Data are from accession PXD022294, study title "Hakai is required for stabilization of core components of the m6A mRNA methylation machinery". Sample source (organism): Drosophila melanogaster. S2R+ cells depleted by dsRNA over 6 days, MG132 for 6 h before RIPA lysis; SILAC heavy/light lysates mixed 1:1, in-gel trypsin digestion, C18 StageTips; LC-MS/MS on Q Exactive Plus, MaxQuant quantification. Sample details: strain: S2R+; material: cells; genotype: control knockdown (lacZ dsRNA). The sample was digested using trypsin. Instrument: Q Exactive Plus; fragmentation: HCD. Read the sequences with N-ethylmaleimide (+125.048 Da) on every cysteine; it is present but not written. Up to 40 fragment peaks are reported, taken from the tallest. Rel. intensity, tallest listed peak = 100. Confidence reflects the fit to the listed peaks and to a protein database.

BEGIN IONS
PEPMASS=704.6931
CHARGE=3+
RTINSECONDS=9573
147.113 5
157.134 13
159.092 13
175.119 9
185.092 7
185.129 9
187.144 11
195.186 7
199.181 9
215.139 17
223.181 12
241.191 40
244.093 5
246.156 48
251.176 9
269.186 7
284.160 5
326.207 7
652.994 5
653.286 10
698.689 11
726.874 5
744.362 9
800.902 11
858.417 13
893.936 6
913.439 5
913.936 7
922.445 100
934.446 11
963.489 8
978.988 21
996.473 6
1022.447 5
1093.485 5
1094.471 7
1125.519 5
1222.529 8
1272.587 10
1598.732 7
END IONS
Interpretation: (ac)-LLGADLSKFETNKYEDAR
Chance of being right: 0.80
Ions assigned: 175.12 y1, 241.19 a2, 244.09 int GAD, 246.16 y2, 251.18 b2-18, 269.19 b2, 326.21 b3, 652.99 y17^3, 653.29 y5, 698.69 p-18^3, 744.36 y12^2, 800.90 y13^2, 858.42 y14^2, 893.94 y15^2, 913.44 y16-18^2, 913.94 y16-17^2, 922.45 y16^2, 978.99 y17^2, 996.47 y8, 1125.52 y9, 1272.59 y10